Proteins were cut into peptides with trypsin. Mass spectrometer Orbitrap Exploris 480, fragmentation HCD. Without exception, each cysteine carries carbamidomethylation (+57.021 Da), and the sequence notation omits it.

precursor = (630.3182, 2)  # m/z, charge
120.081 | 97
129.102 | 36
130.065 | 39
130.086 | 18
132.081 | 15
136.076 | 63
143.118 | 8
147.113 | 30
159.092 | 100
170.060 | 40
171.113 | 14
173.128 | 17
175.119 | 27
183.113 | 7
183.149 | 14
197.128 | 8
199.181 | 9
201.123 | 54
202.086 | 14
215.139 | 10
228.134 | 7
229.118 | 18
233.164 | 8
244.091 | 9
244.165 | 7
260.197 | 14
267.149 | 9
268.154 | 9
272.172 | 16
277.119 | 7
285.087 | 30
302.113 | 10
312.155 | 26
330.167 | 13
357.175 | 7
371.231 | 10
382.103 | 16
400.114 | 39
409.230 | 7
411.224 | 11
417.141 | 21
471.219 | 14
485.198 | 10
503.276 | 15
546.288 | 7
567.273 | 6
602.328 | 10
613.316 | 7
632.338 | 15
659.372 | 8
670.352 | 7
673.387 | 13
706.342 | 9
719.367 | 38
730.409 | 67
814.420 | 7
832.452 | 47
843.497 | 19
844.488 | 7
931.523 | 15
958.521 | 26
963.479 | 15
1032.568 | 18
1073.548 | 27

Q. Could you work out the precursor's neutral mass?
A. M = (m/z − 1.00728) × 2 = 1258.622 Da.

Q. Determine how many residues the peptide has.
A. The peptide is 11 residues long.

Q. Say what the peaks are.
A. 147.113 (y1 +K); 260.197 (y2 +I); 673.387 (y6); 730.409 (y7 +G); 843.497 (y8 +I); 958.521 (y9 +D); 1073.548 (y10 +D); 302.113 (b2 +WD); 417.141 (b3 +D); 129.102 (y1-H2O); 130.086 (y1-NH3); 371.231 (y3-H2O); 228.134 (internal IGG); 357.175 (internal LNE); 159.092 (immonium W)

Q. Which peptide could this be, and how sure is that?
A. WDDIGGLNEIK
Confidence in the match: confident
Other possibilities: none

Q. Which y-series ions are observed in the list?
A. y1, y2, y6, y7, y8, y9 and y10.